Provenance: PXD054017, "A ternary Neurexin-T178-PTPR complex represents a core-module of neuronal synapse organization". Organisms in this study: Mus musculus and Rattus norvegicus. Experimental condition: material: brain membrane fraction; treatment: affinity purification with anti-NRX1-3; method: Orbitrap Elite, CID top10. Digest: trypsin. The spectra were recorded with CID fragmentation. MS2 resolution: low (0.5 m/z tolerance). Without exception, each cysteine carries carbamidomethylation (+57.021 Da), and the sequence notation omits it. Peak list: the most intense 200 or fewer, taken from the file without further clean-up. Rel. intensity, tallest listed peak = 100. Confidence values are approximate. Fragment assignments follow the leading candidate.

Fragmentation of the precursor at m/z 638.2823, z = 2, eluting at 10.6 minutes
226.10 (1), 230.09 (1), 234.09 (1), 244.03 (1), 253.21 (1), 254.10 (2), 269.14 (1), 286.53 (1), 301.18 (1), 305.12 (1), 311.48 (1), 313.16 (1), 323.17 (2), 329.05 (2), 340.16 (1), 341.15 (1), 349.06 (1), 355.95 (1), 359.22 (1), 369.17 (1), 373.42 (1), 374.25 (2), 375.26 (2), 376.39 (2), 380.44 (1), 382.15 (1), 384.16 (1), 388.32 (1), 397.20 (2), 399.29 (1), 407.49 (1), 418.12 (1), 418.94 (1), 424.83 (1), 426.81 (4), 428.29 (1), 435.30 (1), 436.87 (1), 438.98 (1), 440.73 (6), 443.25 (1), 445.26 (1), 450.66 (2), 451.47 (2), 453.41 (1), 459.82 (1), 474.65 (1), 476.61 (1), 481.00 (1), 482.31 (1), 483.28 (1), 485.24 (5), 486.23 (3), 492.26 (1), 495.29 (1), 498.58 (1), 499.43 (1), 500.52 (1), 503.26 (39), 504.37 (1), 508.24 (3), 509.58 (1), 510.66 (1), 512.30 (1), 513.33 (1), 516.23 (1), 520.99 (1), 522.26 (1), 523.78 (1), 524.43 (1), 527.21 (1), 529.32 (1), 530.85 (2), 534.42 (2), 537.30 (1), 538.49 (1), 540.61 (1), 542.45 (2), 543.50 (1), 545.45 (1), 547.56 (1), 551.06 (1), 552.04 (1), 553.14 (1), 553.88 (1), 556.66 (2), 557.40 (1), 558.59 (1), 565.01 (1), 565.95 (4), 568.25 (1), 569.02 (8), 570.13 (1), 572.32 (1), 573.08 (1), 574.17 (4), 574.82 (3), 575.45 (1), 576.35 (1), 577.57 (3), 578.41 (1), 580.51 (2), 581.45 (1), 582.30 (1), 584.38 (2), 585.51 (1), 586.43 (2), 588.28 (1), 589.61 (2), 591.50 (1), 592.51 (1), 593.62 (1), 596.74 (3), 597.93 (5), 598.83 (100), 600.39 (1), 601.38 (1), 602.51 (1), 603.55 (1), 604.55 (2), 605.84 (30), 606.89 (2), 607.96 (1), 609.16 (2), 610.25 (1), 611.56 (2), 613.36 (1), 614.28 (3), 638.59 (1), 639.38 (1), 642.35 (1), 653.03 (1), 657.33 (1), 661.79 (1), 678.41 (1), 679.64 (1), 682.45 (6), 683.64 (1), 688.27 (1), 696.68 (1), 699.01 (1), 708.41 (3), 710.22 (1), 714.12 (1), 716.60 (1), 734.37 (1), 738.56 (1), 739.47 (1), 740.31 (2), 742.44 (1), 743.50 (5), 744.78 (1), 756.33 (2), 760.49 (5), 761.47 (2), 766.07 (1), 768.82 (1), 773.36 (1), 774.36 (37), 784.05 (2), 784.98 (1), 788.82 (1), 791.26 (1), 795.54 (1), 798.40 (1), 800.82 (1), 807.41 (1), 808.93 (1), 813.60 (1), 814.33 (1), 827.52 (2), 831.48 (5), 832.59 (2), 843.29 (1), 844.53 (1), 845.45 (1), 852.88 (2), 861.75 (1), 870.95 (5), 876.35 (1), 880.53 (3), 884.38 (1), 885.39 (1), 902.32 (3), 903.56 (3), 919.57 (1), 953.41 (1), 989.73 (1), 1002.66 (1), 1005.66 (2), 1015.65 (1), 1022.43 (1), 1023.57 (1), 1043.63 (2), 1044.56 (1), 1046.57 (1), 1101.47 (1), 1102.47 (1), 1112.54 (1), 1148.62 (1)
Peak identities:
y4 503.26
y6 +EQ 760.49
y7 +A 831.48
y4-H2O 485.24
y5-NH3 614.28
y4 M+1 504.37
y6 M+1 761.47
y7 M+1 832.59
Call: NS[Formyl]GSAAEQEQAR - low, 45% / [Formyl]-NSGSAAEQEQAR - very low, 30% / NSGS[Formyl]AAEQEQAR - very low, 10%
Measured neutral mass: 1274.550 Da